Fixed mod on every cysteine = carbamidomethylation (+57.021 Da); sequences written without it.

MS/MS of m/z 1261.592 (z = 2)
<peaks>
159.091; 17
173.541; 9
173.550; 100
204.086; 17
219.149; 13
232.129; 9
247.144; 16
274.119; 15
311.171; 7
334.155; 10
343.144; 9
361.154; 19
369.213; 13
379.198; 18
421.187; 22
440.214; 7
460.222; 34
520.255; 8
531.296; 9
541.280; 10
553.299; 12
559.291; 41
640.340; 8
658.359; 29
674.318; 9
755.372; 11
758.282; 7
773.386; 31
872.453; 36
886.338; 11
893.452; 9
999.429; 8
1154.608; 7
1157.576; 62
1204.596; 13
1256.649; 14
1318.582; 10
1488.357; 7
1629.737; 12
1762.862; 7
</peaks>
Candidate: VTCVVVDVSEDDPDVQISWFVN
Conf.: 90%
Alternative assignments: -
Theoretical neutral mass: 2521.1683 Da
Explained intensity: 60%
Bond coverage: 10 of 21
Residues the ladder does not order: V1-C3, S9-D12, P13-V15, Q16-W19, V21-N22
Fragment annotation:
<peaks>
159.091; 17 (Imm-W)
173.541; 9 (?)
173.550; 100 (?)
204.086; 17 (?)
219.149; 13 (internal FV-CO)
232.129; 9 (y2)
247.144; 16 (internal FV)
274.119; 15 (internal SW)
311.171; 7 (?)
334.155; 10 (internal WF)
343.144; 9 (b3-H2O)
361.154; 19 (b3)
369.213; 13 (?)
379.198; 18 (y3)
421.187; 22 (internal SWF)
440.214; 7 (internal PDVQ)
460.222; 34 (b4)
520.255; 8 (internal SWFV)
531.296; 9 (a5)
541.280; 10 (b5-H2O)
553.299; 12 (internal PDVQI)
559.291; 41 (b5)
640.340; 8 (?)
658.359; 29 (b6)
674.318; 9 (?)
755.372; 11 (b7-H2O)
758.282; 7 (?)
773.386; 31 (b7)
872.453; 36 (b8)
886.338; 11 (?)
893.452; 9 (y7)
999.429; 8 (?)
1154.608; 7 (?)
1157.576; 62 (?)
1204.596; 13 (y10)
1256.649; 14 (?)
1318.582; 10 (b12)
1488.357; 7 (?)
1629.737; 12 (b15)
1762.862; 7 (?)
</peaks>

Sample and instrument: Organism of origin: Mus musculus. Cleaved with trypsin. Tandem mass spectra were obtained on Orbitrap Fusion Lumos by means of HCD fragmentation.